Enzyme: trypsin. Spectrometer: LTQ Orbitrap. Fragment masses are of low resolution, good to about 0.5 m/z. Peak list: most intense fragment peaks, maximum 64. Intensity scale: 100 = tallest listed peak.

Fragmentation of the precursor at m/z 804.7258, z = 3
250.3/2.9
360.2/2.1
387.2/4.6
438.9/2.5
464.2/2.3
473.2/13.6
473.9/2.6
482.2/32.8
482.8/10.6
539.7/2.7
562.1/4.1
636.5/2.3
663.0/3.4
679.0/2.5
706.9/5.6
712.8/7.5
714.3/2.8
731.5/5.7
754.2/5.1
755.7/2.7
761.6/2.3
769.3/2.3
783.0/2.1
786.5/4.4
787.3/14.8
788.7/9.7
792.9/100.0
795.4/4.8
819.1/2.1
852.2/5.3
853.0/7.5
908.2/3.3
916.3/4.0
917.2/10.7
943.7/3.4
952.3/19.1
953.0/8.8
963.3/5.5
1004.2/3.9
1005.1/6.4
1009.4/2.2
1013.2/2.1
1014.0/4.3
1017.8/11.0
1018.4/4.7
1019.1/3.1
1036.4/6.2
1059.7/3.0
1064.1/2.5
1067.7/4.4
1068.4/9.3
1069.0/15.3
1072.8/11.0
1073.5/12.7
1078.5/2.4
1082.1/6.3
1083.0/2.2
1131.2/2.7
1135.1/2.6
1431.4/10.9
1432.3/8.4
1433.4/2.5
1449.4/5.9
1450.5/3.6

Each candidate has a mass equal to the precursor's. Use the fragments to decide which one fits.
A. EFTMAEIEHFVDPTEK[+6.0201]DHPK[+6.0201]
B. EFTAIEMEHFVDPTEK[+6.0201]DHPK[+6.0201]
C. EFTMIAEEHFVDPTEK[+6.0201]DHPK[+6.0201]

The answer is EFTMAEIEHFVDPTEK[+6.0201]DHPK[+6.0201], option A.

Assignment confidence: very strong, 99%
Peak labels: 250.3 is y2, 360.2 is b3-H2O, 387.2 is y3, 482.2 is y8++ or y12-H2O+++, 539.7 is y9++, 636.5 is y5, 663.0 is y11++, 731.5 is y12++, 787.3 is y13-H2O++ or y13-NH3++, 917.2 is y15++, 952.3 is y16++, 1017.8 is y17++, 1069.0 is y18++, 1078.5 is y9, 1082.1 is b18++